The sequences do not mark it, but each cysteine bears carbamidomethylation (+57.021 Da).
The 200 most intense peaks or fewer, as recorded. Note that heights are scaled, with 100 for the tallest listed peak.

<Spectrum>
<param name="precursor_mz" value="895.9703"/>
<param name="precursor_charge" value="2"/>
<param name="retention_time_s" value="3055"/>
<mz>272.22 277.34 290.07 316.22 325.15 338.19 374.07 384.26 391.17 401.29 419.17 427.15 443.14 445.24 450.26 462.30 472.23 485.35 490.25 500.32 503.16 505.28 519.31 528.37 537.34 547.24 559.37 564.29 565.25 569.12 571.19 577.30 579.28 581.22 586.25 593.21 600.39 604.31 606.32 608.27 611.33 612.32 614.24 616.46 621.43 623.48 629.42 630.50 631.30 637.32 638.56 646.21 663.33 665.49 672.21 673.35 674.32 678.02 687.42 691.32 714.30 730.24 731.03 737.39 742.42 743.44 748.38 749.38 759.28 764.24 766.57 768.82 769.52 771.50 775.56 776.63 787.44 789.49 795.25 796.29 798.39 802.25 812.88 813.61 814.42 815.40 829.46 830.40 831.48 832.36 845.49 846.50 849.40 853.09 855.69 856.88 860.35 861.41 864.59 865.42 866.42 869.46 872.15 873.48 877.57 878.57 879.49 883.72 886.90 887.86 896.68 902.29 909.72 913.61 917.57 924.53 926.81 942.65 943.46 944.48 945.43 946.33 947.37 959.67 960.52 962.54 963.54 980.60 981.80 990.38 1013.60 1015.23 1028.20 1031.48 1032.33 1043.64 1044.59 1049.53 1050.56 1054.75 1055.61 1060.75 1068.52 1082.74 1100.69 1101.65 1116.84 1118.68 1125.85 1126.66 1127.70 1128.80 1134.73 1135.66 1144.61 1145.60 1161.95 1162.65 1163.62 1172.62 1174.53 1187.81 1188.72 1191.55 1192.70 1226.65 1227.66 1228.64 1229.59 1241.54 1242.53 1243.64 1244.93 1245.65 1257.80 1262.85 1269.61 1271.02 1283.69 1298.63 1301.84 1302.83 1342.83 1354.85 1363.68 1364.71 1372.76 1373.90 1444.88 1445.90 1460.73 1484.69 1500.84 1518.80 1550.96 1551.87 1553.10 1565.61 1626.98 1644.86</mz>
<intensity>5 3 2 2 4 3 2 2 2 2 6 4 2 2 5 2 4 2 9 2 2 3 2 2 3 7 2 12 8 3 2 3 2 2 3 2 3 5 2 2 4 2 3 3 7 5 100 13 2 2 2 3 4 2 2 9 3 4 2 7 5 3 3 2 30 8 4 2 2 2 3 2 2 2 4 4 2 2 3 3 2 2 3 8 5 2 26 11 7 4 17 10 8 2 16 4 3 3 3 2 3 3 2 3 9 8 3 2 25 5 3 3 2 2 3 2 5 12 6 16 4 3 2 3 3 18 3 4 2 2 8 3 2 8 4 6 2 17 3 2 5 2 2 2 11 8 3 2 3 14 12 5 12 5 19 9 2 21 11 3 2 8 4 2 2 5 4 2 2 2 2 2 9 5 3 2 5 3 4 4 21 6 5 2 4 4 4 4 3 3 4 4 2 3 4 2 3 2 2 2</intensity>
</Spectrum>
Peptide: AFEAAGGSGTLSLPNSAIK [firm]
Mods: none
Formula: C78H127N21O27
Calculated monoisotopic mass: 1789.9210 Da
Error: +2.8 ppm
Explained intensity: 48%
Bonds covered: 12 of 18
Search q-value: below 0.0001
Measured neutral mass: 1789.926 Da
Annotation: 419.17 is b4, 472.23 is b5-H2O, 490.25 is b5, 547.24 is b6, 586.25 is b7-H2O, 604.31 is b7, 629.42 is y6, 630.50 is y6+i, 663.33 is a8, 673.35 is b8-H2O, 674.32 is b8-H2O+i, 691.32 is b8, 742.42 is y7, 743.44 is y7+i, 748.38 is b9, 749.38 is b9+i, 829.46 is y8, 830.40 is y8+i, 849.40 is b10, 886.90 is parent-H2O^2, 942.65 is y9, 943.46 is y9+i, 944.48 is b11-H2O, 945.43 is b11-H2O+i, 962.54 is b11, 963.54 is b11+i, 1043.64 is y10, 1044.59 is y10+i, 1049.53 is b12, 1050.56 is b12+i, 1100.69 is y11, 1101.65 is y11+i, 1144.61 is b13-H2O, 1145.60 is b13-H2O+i, 1162.65 is b13, 1163.62 is b13+i, 1187.81 is y12, 1188.72 is y12+i, 1244.93 is y13, 1301.84 is y14, 1302.83 is y14+i, 1372.76 is y15, 1373.90 is y15+i, 1460.73 is b16, 1644.86 is b18

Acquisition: Taxonomy: Cutibacterium granulosum DSM 20700. Proteins were subjected to digestion with trypsin. Run on Orbitrap Fusion Lumos, fragmented with CID. Fragments were measured at unit resolution, so match them within 0.5 m/z.